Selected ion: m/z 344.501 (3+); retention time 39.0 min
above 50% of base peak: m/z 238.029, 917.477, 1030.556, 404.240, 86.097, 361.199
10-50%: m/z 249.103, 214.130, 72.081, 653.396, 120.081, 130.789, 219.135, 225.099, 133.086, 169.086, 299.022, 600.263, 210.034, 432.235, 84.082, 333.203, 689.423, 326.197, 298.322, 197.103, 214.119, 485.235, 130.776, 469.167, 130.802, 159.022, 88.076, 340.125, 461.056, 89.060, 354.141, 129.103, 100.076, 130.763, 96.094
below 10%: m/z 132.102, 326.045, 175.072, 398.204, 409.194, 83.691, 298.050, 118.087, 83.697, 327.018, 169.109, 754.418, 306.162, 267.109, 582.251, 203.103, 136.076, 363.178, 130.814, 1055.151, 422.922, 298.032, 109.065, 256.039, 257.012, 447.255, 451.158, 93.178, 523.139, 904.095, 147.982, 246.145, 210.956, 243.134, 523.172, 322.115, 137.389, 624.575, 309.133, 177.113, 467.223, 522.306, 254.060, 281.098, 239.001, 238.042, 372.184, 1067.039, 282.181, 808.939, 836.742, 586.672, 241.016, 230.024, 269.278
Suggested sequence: GRFADSHEL (very strong)
Monoisotopic mass: 1030.4832 Da
Peak annotations:
mz,ion
132.10,y1 +L
398.20,y3 +HE
485.24,y4 +S
600.26,y5 +D
214.13,b2 +GR
361.20,b3 +F
432.24,b4 +A
243.13,y2-H2O
467.22,y4-H2O
582.25,y5-H2O
197.10,b2-NH3
333.20,a3
404.24,a4
322.12,internal DSH-H2O
340.13,internal DSH
354.14,internal SHE
469.17,internal DSHE
86.10,imm. L/I
120.08,imm. F

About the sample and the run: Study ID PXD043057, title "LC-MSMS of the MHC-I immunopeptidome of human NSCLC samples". organism=Homo sapiens. Experimental condition: material: lung tumor tissue; clinical group: non-small cell lung carcinoma; extract: MHC class I immunoprecipitation (W6/32), eluted peptides. Was there a digestion step? No, the peptides were measured without protease treatment. The mass spectrometer was orbitrap.